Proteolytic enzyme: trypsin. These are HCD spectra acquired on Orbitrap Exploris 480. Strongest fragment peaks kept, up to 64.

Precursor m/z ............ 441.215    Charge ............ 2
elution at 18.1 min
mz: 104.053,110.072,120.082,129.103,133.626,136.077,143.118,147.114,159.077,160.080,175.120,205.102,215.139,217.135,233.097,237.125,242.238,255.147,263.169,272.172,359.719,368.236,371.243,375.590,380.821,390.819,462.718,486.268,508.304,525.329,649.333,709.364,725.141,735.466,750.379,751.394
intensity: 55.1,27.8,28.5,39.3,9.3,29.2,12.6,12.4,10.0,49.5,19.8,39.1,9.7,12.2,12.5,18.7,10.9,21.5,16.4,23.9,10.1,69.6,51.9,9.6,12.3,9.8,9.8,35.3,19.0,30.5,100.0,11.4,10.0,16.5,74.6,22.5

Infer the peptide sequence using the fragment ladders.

Precursor m/z 441.215, charge 2+, neutral mass 880.415 Da.

y fragments, read from the C-terminus, starting with one water and one proton (19.018):
y1 175.120: +156.102 = R
y2 272.172: +97.052 = P
y3 371.243: +99.071 = V
y4 486.268: +115.025 = D
y5 649.333: +163.065 = Y
y6 750.379: +101.046 = T
From the last y ion up to MH+: 131.04 = M

MTYDVPR is the matched peptide, and its calculated mass is 880.411 Da.

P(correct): 0.99
Peak assignments: 175.120: y1; 272.172: y2; 371.243: y3; 486.268: y4; 649.333: y5; 750.379: y6; 233.097: b2; 255.147: y2-NH3; 205.102: a2; 104.053: immonium M; 136.077: immonium Y